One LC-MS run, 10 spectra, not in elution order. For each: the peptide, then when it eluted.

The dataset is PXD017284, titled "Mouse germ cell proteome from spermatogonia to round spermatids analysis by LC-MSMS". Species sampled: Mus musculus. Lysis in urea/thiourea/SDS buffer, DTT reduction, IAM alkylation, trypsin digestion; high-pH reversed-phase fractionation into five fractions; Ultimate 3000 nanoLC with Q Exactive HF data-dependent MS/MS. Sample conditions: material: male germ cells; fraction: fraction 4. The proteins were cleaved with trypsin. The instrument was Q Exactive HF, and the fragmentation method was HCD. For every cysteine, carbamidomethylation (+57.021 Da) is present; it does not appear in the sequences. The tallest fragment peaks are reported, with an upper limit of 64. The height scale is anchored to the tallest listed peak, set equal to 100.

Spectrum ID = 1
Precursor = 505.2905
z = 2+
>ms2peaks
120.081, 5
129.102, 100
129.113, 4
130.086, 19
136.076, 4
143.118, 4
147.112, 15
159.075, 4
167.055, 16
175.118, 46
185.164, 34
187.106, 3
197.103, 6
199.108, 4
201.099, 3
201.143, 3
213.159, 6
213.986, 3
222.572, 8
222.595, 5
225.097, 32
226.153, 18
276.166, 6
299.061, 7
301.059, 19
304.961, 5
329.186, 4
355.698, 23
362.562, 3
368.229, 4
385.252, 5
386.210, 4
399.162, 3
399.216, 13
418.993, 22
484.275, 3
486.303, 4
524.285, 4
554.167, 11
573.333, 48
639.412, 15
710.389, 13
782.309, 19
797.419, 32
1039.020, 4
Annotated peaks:
175.118: y1 +R
385.252: y3 +PI
486.303: y4 +T
573.333: y5 +S
710.389: y6 +H
355.698: y6(2+)
797.419: y7 +S
399.216: y7(2+)
213.159: b2 +LV
524.285: b5 +SHS
368.229: y3-17
185.164: a2
129.113: Imm-R
Candidate: LVSHSTPIR (prob. 99%)
Eluted at 17.2 min

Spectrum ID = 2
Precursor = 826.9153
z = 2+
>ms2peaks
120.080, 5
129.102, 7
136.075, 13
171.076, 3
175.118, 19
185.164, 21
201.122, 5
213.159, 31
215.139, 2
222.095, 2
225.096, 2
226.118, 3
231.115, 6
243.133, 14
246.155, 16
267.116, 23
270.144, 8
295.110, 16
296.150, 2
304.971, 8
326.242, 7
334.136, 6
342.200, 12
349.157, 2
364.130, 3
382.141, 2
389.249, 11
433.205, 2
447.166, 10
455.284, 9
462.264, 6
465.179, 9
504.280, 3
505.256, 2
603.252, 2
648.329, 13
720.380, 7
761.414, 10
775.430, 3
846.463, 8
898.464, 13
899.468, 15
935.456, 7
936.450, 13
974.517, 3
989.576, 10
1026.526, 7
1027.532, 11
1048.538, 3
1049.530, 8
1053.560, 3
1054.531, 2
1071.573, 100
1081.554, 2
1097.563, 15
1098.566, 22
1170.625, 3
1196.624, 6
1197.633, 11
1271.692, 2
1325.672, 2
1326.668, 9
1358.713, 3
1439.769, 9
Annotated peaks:
175.118: y1 +R
389.249: y3 +LT
504.280: y4 +D
775.430: y7 +SAL
846.463: y8 +A
974.517: y9 +Q
1071.573: y10 +P
1170.625: y11 +V
1271.692: y12 +T
1358.713: y13 +S
295.110: b2 +MY
382.141: b3 +S
1053.560: y10-18
364.130: b3-18
465.179: b4-18
267.116: a2
342.200: internal LDL
136.075: Imm-Y
Candidate: MYSTVPQASALDLTR (prob. 99%)
Likely interfering peptide: LVLEVAQHLGESTVR (2+, m/z 825.96): b2 213.159, b3 326.242, b4 455.284, y4 462.264, y6 648.329, y7 761.414, y8 898.464, y9 1026.526, y10 1097.563, y11 1196.624, y12 1325.672
Eluted at 60.0 min

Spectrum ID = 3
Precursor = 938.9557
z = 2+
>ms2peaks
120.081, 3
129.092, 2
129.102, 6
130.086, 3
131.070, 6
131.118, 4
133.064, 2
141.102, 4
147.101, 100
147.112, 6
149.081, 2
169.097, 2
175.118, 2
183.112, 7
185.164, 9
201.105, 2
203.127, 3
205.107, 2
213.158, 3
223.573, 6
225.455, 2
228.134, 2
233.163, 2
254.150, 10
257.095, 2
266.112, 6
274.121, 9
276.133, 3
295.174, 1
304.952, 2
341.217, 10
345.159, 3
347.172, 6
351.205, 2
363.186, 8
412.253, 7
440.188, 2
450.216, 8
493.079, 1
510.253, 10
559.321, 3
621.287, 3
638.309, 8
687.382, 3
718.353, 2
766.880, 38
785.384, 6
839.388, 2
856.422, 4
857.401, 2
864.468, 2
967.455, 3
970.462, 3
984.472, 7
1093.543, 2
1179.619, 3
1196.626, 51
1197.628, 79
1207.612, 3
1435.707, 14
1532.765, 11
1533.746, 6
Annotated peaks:
147.112: y1 +K
363.186: y3 +SE
450.216: y4 +S
864.468: y8
1207.612: y11 +NTQ
1435.707: y13 +PM
718.353: y13(2+)
1532.765: y14 +P
766.880: y14(2+)
274.121: b2 +LC
345.159: b3 +A
129.102: y1-18
130.086: y1-17
Candidate: LCAPPMNTQTSLLSSEK (prob. 99%)
Eluted at 54.3 min

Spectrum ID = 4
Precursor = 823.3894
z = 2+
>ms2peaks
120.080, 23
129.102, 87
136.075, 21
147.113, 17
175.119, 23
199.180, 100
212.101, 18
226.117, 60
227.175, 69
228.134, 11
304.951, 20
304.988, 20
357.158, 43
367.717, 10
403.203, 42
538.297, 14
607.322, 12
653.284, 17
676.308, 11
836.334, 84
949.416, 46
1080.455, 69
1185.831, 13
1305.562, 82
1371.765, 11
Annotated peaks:
175.119: y1 +R
403.203: y3 +NN
676.308: y6 +ASD
836.334: y7 +C
949.416: y8 +I
1080.455: y9 +M
1305.562: y11 +PQ
653.284: y11(2+)
227.175: b2 +II
199.180: a2
212.101: internal NP
226.117: internal PQ
228.134: internal IN
357.158: internal PQM
Candidate: IINPQMICASDNNR (prob. 99%)
Eluted at 46.9 min

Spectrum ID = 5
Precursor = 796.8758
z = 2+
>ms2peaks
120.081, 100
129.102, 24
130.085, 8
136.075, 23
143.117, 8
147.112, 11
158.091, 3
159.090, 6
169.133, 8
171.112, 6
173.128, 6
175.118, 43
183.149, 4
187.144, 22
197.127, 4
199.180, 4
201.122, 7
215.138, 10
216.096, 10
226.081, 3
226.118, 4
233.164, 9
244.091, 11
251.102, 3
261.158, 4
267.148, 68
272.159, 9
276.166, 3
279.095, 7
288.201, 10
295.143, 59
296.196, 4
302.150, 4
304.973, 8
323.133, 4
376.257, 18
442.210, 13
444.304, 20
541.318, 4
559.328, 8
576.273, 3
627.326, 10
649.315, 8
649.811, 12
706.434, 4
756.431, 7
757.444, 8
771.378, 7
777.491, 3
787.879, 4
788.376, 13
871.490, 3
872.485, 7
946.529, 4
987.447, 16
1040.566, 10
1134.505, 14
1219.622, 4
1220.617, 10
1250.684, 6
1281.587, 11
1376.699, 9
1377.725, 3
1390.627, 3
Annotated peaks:
175.118: y1 +R
288.201: y2 +L
444.304: y3 +R
559.328: y4 +D
576.273: y9(2+)
649.811: y10(2+) +F
295.143: b2 +FF
442.210: b3 +F
158.091: y1-17
541.318: y4-18
987.447: y8-17
1134.505: y9-17
1281.587: y10-17
267.148: a2
216.096: internal EN-28
226.081: internal EN-18
244.091: internal EN
120.081: Imm-F
Candidate: FFFFSENDDRLR (prob. 99%)
Eluted at 73.9 min

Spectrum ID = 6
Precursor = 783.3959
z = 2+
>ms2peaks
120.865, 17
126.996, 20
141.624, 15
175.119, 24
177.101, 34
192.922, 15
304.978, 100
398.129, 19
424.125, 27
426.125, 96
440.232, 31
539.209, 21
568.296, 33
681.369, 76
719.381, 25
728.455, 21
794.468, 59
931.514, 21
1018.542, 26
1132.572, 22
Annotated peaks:
175.119: y1 +R
440.232: y3 +HQ
568.296: y4 +Q
681.369: y5 +I
794.468: y6 +L
931.514: y7 +H
1018.542: y8 +S
1132.572: y9 +N
177.101: a2
Candidate: GFTQNSHLIQHQR (prob. 99%)
Eluted at 21.6 min

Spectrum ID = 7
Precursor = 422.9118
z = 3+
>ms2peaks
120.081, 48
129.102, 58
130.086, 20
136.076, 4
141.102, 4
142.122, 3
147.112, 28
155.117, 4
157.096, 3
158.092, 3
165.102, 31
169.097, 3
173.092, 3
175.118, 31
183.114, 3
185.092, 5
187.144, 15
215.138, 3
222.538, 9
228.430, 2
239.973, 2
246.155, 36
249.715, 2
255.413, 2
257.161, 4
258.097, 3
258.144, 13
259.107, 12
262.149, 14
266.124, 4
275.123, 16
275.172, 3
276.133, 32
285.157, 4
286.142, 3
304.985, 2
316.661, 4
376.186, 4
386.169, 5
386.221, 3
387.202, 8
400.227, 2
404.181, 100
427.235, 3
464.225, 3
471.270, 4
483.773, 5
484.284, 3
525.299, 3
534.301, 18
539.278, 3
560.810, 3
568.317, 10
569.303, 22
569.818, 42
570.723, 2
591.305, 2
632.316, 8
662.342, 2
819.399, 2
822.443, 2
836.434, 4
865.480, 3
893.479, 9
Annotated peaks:
175.118: y1 +R
246.155: y2 +A
569.303: y5 +PPE
285.157: y5(2+)
427.235: y7(2+) +QR
483.773: y8(2+) +L
534.301: y9(2+) +T
569.818: y10(2+) +A
158.092: y1-17
836.434: y7-17
560.810: y10-18(2+)
183.114: b2-17
525.299: b5-17
Candidate: KATLQRPPEAR (prob. 99%)
Eluted at 15.7 min

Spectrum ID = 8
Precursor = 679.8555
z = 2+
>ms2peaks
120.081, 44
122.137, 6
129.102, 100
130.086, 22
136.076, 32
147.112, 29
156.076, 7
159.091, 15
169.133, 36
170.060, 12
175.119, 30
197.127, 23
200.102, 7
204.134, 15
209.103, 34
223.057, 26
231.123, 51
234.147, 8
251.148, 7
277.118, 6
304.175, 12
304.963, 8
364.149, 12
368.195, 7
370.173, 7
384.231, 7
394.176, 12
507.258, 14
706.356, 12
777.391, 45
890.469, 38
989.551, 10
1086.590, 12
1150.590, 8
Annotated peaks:
147.112: y1 +K
234.147: y2 +S
394.176: y3 +C
507.258: y4 +L
706.356: y6 +AQ
777.391: y7 +A
890.469: y8 +I
989.551: y9 +V
1086.590: y10 +P
370.173: b4
129.102: y1-18
130.086: y1-17
Candidate: ASNPVIAAQLCSK (prob. 99%)
Eluted at 42.8 min

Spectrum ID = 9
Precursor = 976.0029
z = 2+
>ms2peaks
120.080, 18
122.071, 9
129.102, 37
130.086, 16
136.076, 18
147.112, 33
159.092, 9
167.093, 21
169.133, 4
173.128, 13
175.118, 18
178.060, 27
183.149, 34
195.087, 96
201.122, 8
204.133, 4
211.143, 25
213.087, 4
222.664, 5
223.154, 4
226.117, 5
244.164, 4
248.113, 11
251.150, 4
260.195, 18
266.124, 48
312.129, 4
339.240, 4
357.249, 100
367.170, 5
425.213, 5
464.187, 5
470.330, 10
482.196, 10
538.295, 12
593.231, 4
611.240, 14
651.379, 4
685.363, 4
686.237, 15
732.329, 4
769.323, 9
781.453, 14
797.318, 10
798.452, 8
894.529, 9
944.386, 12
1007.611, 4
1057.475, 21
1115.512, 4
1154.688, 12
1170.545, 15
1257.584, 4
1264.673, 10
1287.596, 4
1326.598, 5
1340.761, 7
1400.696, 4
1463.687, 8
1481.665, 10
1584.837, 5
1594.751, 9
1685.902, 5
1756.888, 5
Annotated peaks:
147.112: y1 +K
260.195: y2 +L
357.249: y3 +P
470.330: y4 +I
781.453: y7 +SSH
894.529: y8 +L
1007.611: y9 +L
1154.688: y10 +F
1340.761: y11 +W
1584.837: y13 +DE
195.087: b2 +GH
266.124: b3 +A
367.170: b4 +T
482.196: b5 +D
611.240: b6 +E
797.318: b7 +W
944.386: b8 +F
1057.475: b9 +L
1170.545: b10 +L
1257.584: b11 +S
1481.665: b13 +SH
1594.751: b14 +I
129.102: y1-18
130.086: y1-17
339.240: y3-18
248.113: b3-18
464.187: b5-18
593.231: b6-18
1326.598: b12-18
732.329: b13-18(2+)
167.093: a2
769.323: a7
173.128: internal LS-28
183.149: internal IP-28
201.122: internal LS
211.143: internal IP
223.154: internal HI-28
251.150: internal HI
312.129: internal SSH
425.213: internal LSSH
120.080: Imm-F
159.092: Imm-W
Candidate: GHATDEWFLLSSHIPLK (prob. 99%)
Eluted at 76.2 min

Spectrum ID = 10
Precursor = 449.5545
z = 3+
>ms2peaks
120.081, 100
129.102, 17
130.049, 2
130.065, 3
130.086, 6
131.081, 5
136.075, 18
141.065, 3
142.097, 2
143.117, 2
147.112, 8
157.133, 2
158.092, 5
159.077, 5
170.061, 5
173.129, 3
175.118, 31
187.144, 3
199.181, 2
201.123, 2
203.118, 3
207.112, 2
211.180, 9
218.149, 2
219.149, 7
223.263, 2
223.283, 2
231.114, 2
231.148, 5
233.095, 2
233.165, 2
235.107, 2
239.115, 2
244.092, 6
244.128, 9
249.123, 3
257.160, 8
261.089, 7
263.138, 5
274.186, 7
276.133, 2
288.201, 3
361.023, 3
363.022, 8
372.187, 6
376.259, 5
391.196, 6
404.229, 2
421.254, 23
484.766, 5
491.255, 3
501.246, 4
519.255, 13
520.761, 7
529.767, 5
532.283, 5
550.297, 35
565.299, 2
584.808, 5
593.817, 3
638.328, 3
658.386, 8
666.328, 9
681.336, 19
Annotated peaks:
175.118: y1 +R
274.186: y2 +V
421.254: y3 +F
550.297: y4 +E
681.336: y5 +M
244.128: b2 +KD
372.187: b4 +GA
519.255: b5 +F
666.328: b6 +F
158.092: y1-17
257.160: y2-17
404.229: y3-17
532.283: y4-18
501.246: b5-18
638.328: a6
233.095: internal ME-28
244.092: internal DGA
261.089: internal ME
276.133: internal GAF
120.081: Imm-F
Candidate: KDGAFFMEFVR (prob. 99%)
Eluted at 74.2 min